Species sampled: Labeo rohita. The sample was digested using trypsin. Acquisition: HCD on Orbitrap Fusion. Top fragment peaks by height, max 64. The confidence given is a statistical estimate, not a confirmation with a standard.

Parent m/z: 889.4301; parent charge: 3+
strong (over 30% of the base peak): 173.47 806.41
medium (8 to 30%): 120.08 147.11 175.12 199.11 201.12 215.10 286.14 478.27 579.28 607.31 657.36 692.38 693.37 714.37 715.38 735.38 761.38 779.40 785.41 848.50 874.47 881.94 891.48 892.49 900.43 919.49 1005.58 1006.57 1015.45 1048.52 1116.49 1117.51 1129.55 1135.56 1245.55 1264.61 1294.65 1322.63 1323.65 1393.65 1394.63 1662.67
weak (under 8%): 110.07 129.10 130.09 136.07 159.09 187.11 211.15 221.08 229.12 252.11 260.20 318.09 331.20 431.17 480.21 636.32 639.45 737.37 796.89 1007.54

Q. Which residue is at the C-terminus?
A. Lysine, written K.

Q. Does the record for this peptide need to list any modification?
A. No, there is none to report.

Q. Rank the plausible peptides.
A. HNVEVLSLLSDDVETDDAGPGENLK
Assignment confidence: secure

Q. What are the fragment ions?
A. 147.11 (y1+), 260.20 (y2+), 657.36 (y6+), 714.37 (y7+), 785.41 (y8+), 900.43 (y9+), 1015.45 (y10+), 1116.49 (y11+), 1245.55 (y12+), 252.11 (b2+), 480.21 (b4+), 579.28 (b5+), 692.38 (b6+), 779.40 (b7+), 892.49 (b8+), 1005.58 (b9+), 1322.63 (b12+), 129.10 (y1-H2O+), 130.09 (y1-NH3+), 761.38 (b7-H2O+), 874.47 (b8-H2O+), 1294.65 (a12+), 318.09 (int. SDD), 110.07 (imm. H), 1006.57 (b9+ M+1)
Further peaks fit a co-eluting peptide: VDATEESELAQEFGVR, charge 2, m/z 890.43; its peaks: 175.12 (y1+), 215.10 (b2+), 286.14 (b3+), 331.20 (y3+), 478.27 (y4+), 607.31 (y5+), 806.41 (y7+), 919.49 (y8+), 1264.61 (y11+), 1393.65 (y12+)